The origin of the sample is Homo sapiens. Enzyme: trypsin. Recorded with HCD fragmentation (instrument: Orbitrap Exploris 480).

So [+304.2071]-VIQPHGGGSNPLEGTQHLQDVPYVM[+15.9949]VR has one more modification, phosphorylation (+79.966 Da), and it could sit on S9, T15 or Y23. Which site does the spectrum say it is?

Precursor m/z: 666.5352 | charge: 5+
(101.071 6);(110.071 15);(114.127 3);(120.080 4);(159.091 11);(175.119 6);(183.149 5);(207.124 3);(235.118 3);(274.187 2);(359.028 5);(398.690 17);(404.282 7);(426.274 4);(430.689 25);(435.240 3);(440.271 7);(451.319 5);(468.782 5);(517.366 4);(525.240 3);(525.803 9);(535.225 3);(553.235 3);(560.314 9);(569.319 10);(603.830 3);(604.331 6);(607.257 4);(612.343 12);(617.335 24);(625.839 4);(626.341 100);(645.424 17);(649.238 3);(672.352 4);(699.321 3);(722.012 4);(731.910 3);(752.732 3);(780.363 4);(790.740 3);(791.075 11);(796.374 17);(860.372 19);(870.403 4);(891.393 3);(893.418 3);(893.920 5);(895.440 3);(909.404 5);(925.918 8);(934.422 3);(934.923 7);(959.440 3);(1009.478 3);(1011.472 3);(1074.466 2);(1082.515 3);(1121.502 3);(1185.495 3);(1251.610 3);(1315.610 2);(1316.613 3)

The residue carrying it is Y23: [+304.2071]-VIQPHGGGSNPLEGTQHLQDVPY[+79.9663]VM[+15.9949]VR. y6++ at 430.689, b20+++ at 790.740 and y6 at 860.372 will fit Y23 but will not fit T15. Supporting ion data: y6++ at 430.689, b10++ at 626.341 and y6 at 860.372. Fit: Y23, not S9.

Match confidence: firm
Matched peaks: 175.119 [y1] | 274.187 [y2] | 860.372 [y6] | 430.689 [y6++] | 959.440 [y7] | 1074.466 [y8] | 1315.610 [y10] | 934.422 [y15++] | 404.282 [b1] | 517.366 [b2] | 645.424 [b3] | 440.271 [b5++] | 468.782 [b6++] | 525.803 [b8++] | 569.319 [b9++] | 626.341 [b10++] | 790.740 [b20+++] | 699.321 [y5-CH4SO] | 796.374 [y6-CH4SO] | 398.690 [y6-CH4SO++] | 895.440 [y7-CH4SO] | 1185.495 [y9-NH3] | 1251.610 [y10-CH4SO] | 560.314 [b9-H2O++] | 617.335 [b10-H2O++] | 207.124 [internal-PH-CO] | 235.118 [internal-PH] | 101.071 [Q immonium] | 110.071 [H immonium] | 934.923 [y15++ iso1] | 1316.613 [y10 iso1]